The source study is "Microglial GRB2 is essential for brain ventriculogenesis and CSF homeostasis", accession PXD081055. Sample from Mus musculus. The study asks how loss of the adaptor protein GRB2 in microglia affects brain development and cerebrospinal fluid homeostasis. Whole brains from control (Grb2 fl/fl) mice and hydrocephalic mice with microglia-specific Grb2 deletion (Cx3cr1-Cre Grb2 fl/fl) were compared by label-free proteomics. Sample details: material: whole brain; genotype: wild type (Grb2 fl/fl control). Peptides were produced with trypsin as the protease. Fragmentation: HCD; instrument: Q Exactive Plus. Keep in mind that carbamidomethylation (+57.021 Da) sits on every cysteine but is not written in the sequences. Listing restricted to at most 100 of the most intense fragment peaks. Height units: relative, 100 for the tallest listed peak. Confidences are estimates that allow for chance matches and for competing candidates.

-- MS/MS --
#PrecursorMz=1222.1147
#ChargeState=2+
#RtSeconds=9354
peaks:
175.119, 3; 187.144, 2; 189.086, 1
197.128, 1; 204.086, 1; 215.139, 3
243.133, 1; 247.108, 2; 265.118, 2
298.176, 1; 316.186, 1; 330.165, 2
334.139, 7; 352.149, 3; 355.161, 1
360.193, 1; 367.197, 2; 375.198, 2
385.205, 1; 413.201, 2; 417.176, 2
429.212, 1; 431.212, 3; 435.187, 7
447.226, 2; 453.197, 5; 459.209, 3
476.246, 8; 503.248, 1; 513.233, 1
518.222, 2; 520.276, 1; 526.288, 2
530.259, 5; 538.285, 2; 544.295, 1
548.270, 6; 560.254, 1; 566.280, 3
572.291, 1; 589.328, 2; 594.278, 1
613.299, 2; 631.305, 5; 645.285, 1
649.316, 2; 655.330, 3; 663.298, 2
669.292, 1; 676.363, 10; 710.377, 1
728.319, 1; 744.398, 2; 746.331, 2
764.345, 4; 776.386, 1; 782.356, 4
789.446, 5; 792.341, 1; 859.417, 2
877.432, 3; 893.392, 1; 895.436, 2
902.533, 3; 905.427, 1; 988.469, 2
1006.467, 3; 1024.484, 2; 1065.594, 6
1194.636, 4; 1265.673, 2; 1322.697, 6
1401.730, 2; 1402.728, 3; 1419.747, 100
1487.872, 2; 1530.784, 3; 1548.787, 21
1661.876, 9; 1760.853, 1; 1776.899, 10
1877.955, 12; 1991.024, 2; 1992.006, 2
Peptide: TSYTLTDLEPGAEYIISITAER (0.99)
Precursor mass error: -0.7 ppm; Matched intensity: 84%; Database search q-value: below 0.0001; Protein match: Tenascin-R (Tnr, Q8BYI9); Precursor neutral mass: 2442.215 Da
Assigned peaks: y1 175.12 | int. TL-CO 187.14 | b2 189.09 | int. TL-H2O 197.13 | int. TL 215.14 | int. LE 243.13 | int. YT-H2O 247.11 | int. YT 265.12 | int. TLT-H2O 298.18 | int. TLT 316.19 | int. LTD 330.17 | b3-H2O 334.14 | b3 352.15 | int. EPGA 355.16 | y3 375.20 | int. TLTD 431.21 | b4-H2O 435.19 | b4 453.20 | int. TDLE 459.21 | y4 476.25 | int. PGAEY 518.22 | a5 538.29 | b5-H2O 548.27 | b5 566.28 | y5 589.33 | int. PGAEYI 631.31 | b6-H2O 649.32 | y6 676.36 | y13 2+ 710.38 | b7-H2O 764.35 | b7 782.36 | y7 789.45 | b8-H2O 877.43 | b8 895.44 | y8 902.53 | b9-H2O 1006.47 | b9 1024.48 | y9 1065.59 | y10 1194.64 | y11 1265.67 | y12 1322.70 | y13-H2O 1401.73 | y13-NH3 1402.73 | y13 1419.75 | y14-H2O 1530.78 | y14 1548.79 | y15 1661.88 | y16 1776.90 | y17 1877.96 | y18 1991.02